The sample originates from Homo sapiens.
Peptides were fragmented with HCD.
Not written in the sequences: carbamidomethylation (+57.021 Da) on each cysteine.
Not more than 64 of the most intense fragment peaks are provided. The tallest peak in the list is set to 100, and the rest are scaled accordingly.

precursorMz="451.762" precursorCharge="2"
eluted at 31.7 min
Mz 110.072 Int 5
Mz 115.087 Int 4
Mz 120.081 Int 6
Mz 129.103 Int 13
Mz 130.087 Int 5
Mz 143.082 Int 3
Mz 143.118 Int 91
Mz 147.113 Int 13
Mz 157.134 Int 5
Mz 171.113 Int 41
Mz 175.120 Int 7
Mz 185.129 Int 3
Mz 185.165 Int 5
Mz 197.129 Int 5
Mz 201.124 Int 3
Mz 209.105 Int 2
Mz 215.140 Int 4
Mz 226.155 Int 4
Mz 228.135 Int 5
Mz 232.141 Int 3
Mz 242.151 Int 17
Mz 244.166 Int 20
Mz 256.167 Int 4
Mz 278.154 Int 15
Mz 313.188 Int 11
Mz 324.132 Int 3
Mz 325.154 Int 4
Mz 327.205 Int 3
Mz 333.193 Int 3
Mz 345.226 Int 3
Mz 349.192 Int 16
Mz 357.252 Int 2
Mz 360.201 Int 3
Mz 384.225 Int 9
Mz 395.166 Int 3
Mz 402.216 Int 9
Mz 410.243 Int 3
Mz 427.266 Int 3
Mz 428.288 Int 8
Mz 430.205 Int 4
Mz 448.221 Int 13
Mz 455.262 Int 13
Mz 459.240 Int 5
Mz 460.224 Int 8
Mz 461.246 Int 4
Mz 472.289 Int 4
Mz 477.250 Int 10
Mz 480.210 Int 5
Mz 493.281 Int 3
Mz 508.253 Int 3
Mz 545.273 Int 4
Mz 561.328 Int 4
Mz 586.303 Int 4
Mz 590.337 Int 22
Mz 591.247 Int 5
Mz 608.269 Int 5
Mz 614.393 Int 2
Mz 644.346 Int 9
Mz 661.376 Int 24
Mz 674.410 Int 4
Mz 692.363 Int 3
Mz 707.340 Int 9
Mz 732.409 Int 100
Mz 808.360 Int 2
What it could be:
1. AVAALQAMK [99%]
Mods: none; Formula: C39H71N11O11S; Monoisotopic mass: 901.5055 Da; Protein: Armadillo repeat-containing protein 6 (ARMC6, Q6NXE6); Residues: 414-422; Taxon: Homo sapiens; Neutral mass: 901.509 Da; Order not shown by the fragments: A1-V2
Fragment ions:
115.087: int(AA-CO)
129.103: y1-H2O
130.087: y1-NH3
143.082: int(AA)
143.118: a2
147.113: y1
157.134: int(AL-CO)
171.113: b2
185.129: int(AL)
242.151: b3
256.167: int(AAL)
278.154: y2
313.188: b4
349.192: y3
384.225: int(AALQ)
459.240: y4-H2O
460.224: y4-NH3
477.250: y4
590.337: y5
644.346: y6-NH3
661.376: y6
732.409: y7